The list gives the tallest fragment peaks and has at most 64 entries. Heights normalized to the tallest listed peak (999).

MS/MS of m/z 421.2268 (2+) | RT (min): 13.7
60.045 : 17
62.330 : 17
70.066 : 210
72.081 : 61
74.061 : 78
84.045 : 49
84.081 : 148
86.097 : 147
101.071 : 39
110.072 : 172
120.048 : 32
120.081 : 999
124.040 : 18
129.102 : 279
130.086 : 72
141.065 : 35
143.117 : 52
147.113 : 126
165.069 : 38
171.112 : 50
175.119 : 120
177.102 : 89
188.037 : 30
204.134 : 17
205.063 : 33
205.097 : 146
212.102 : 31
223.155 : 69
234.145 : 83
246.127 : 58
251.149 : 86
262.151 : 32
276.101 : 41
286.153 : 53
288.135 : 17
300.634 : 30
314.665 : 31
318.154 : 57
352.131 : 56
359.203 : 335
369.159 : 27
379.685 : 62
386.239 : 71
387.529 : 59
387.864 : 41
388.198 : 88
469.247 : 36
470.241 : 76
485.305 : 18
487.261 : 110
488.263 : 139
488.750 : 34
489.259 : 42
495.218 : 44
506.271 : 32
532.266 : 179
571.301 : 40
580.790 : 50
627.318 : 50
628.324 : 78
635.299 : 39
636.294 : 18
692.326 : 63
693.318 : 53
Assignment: HLEDISK (strong, 90%)
Chemical formula: C36H60N10O13 | Share of listed intensity explained: 23% | Backbone bonds with an ion: 4 of 6 | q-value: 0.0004 | From protein: Eukaryotic translation initiation factor 3 subunit A (100116055, A0A7M7GFH7) | Taxon: Nasonia vitripennis
Peak labels:
mz,ion
147.113,y1
234.145,y2
251.149,b2
495.218,b4
129.102,y1-18
130.086,y1-17
223.155,a2
60.045,immonium S
84.045,immonium E-18
84.081,immonium K-17
86.097,immonium L/I
110.072,immonium H

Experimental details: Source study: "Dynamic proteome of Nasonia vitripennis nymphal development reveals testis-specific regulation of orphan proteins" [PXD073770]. The sample analysed here came from Nasonia vitripennis. The protease used was trypsin. Spectra from Q Exactive HF.